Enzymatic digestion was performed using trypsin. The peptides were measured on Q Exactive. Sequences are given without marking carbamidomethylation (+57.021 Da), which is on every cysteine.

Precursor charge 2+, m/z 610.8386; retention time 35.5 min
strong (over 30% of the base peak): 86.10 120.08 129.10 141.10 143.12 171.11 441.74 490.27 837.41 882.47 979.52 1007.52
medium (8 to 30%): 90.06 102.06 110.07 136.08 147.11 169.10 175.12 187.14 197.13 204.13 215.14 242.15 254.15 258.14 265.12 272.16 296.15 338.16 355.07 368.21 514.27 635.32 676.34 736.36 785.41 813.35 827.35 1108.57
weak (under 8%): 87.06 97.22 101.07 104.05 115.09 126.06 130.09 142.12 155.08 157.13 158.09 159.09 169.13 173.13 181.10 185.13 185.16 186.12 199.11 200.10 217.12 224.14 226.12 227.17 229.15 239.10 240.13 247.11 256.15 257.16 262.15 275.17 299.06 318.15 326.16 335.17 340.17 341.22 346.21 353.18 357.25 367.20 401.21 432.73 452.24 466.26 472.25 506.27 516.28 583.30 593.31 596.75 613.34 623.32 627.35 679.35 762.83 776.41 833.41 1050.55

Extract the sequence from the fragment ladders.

The precursor's neutral mass is 1219.663 Da, given m/z 610.8386 and charge 2+.

y-ion series, C-terminus onward, starting at 19.018 (water plus a proton):
y1 147.11: +128.09 = K
y2 204.13: +57.02 = G
y3 367.20: +163.07 = Y
y4 514.27: +147.07 = F
y5 627.35: +113.08 = L/I
y7 785.41: +158.06 = a gap, perhaps A + S, or G + T
y8 882.47: +97.06 = P
y9 979.52: +97.05 = P
y10 1050.55: +71.03 = A
How far from the last y ion to MH+? 170.12 = a gap, perhaps A + V, or G + L/I

Here is the b series, read from the N-terminus and starting from a proton (1.007):
b2 171.11: +170.10 = a gap, perhaps A + V, or G + L/I
b3 242.15: +71.04 = A

So far the sequence reads [gap 170.10]APP[gap 158.06]LFYGK, with masses in place of the unread parts. Leu and Ile weigh the same, so both are written L.

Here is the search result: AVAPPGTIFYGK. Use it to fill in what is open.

170.10: AV, 170.106 by calculation
158.06: GT, 158.069 by calculation
The peptide's calculated mass is 1219.660 Da.

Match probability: 0.99
Peak identities:
* 490.27 = y9^2+
* 86.10 = immonium L/I
* 171.11 = b2
* 143.12 = a2
* 882.47 = y8
* 120.08 = immonium F
* 979.52 = y9
* 141.10 = AP-28 internal
* 129.10 = y1-18
* 441.74 = y8^2+
* 187.14 = TI-28 internal
* 136.08 = immonium Y
* 169.10 = AP internal
* 254.15 = GTI-18 internal
* 215.14 = TI internal
* 242.15 = b3
* 204.13 = y2
* 147.11 = y1
* 785.41 = y7
* 514.27 = y4
* 197.13 = TI-18 internal
* 272.16 = GTI internal
* 1050.55 = y10
* 130.09 = y1-17
* 367.20 = y3
* 353.18 = PPGT internal
* 466.26 = PPGTI internal
* 613.34 = PPGTIF internal
* 679.35 = PGTIFY internal
* 186.12 = y2-18
* 432.73 = y8-18^2+
* 224.14 = b3-18
* 627.35 = y5
* 516.28 = PGTIF internal
* 155.08 = PG internal